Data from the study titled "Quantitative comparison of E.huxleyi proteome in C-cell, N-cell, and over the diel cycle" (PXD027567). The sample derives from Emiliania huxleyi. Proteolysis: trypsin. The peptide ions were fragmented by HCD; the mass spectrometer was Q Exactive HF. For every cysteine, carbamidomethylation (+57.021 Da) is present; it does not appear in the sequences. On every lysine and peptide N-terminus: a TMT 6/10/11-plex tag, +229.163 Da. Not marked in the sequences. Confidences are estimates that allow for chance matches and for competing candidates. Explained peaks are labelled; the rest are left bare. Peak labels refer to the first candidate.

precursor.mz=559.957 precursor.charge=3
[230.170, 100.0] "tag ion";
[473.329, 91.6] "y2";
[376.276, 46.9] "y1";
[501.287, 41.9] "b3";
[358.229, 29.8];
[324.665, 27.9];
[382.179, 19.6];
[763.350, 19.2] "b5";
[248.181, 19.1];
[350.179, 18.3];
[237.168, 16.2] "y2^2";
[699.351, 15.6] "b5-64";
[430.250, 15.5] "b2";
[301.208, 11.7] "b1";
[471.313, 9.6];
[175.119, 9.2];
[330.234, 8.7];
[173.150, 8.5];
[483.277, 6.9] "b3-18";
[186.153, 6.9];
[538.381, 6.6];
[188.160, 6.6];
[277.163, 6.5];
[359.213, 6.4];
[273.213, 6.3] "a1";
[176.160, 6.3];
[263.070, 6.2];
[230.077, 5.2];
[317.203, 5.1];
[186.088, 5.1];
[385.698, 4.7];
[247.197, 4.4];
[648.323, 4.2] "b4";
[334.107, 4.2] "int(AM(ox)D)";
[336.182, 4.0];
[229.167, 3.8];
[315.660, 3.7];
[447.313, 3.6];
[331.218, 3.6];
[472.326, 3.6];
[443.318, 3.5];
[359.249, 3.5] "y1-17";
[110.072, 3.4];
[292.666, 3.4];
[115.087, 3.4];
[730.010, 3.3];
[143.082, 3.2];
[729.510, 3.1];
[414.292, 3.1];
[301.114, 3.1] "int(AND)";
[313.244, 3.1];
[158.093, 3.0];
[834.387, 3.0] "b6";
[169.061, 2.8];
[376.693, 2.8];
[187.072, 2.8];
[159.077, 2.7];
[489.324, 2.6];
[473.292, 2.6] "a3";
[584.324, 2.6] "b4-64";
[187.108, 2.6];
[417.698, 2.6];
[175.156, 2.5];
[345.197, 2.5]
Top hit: AEAM(ox)DAAANDPK, very high, 99%
Calculated mass: 1676.8445 Da
Share of listed intensity explained: 57%
Backbone bonds with an ion: 8 of 11
Measured neutral mass: 1676.849 Da